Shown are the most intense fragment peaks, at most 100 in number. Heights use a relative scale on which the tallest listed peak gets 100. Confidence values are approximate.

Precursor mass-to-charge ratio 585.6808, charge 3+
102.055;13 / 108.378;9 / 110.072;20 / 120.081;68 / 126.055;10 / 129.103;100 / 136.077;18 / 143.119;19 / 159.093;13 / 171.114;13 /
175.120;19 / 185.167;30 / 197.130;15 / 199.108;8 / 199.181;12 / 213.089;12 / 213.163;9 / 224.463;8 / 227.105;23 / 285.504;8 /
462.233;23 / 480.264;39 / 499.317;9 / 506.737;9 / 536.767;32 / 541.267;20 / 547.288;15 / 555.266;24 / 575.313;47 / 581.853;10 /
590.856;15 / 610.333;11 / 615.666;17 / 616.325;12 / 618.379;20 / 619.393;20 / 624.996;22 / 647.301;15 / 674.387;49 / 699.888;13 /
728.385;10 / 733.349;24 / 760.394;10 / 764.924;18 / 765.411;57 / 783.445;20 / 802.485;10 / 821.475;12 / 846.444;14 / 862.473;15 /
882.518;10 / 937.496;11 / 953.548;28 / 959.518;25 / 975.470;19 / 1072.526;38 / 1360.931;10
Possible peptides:
1) ILDLRGDVAKVLESAR [secure]
Modified residues: none
Chemical formula: C76H135N23O24
Bond coverage: 9 of 15
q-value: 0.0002
Residues the ladder does not order: D3-D7, E13-A15
Peak identities:
175.120	y1
462.233	y4
575.313	y5
674.387	y6
802.485	y7
764.924	y14++
821.475	y15++
783.445	b7
882.518	b8
953.548	b9
590.856	b11++
581.853	b11-H2O++
199.181	a2
102.055	imm. E

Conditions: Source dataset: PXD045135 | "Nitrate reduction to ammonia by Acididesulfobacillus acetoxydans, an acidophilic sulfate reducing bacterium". organism=Acididesulfobacillus acetoxydans. Recorded for this sample: strain: DSM 29876; material: cells; medium: anoxic basal medium with glycerol and yeast extract; time: mid-exponential phase; treatment: nitrate as electron acceptor (20 mM nitrate). Digest: trypsin. Fragmentation was carried out by HCD, with Orbitrap Exploris 480 as the instrument.